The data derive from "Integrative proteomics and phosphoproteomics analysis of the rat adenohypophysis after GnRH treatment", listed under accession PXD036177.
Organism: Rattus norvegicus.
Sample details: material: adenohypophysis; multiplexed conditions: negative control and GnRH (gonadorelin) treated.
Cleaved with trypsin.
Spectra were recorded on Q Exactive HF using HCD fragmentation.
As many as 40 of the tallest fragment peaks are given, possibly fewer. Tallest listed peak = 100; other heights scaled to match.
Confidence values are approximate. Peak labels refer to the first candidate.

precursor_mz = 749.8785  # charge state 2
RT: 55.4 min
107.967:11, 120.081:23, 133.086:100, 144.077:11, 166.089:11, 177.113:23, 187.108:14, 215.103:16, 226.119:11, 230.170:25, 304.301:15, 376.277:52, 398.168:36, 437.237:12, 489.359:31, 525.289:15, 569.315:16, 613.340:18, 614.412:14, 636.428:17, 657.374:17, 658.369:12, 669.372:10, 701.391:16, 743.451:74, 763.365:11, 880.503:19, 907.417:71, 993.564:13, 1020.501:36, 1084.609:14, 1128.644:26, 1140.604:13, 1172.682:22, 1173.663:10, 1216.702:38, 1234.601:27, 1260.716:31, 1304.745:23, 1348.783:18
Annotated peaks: y1 +F 166.089 | b4 763.365 | b6 +SG 907.417 | b7 +I 1020.501 | b9 +VD 1234.601 | imm(F) 120.081 | cleaved tag 230.170
Best hit: (+229.16)-WMSESGIVDVF
How sure: confident, 99%
Modifications: a TMT 6/10/11-plex tag on the N-terminus
Formula: C66[13C]4H104N13[15N]O20S
Monoisotopic mass: 1497.7377 Da
Precursor error: +3.2 ppm
Share of listed intensity explained: 21%
Bonds covered: 5 of 10
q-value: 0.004
Observed mass: 1497.742 Da
Order taken from the database: W1-E4, S5-G6, V8-D9